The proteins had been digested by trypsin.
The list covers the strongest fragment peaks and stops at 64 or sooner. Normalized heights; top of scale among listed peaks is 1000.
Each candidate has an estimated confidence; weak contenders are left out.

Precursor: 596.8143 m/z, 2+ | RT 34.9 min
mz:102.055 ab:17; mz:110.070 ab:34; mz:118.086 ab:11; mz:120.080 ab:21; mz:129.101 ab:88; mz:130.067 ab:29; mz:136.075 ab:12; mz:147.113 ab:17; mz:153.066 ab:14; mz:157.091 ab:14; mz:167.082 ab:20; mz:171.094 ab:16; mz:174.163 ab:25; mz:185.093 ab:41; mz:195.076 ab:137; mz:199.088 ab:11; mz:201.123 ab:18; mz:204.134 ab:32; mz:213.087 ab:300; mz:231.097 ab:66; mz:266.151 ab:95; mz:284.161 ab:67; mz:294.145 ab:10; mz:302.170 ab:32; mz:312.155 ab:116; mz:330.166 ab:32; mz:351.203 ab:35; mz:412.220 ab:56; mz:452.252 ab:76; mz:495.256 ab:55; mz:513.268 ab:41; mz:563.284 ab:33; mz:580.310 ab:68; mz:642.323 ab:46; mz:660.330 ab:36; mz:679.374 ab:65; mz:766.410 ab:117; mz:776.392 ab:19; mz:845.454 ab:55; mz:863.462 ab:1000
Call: (ac)-STVPSVQTFGK - 99%
Modifications: acetylation on the N-terminus; Elemental formula: C53H85N13O18
Matched peaks: 102.06 = a1, 120.08 = immonium F, 129.10 = y1-H2O, 147.11 = y1, 167.08 = internal-PS-H2O, 185.09 = internal-PS, 201.12 = internal-TV, 204.13 = y2, 213.09 = b2-H2O, 231.10 = b2, 266.15 = internal-VPS-H2O, 284.16 = internal-VPS, 302.17 = a3, 312.16 = b3-H2O, 330.17 = b3, 351.20 = y3, 412.22 = internal-PSVQ, 452.25 = y4, 513.27 = internal-PSVQT, 563.28 = y5-NH3, 580.31 = y5, 660.33 = internal-PSVQTF, 679.37 = y6, 766.41 = y7, 845.45 = y8-H2O, 863.46 = y8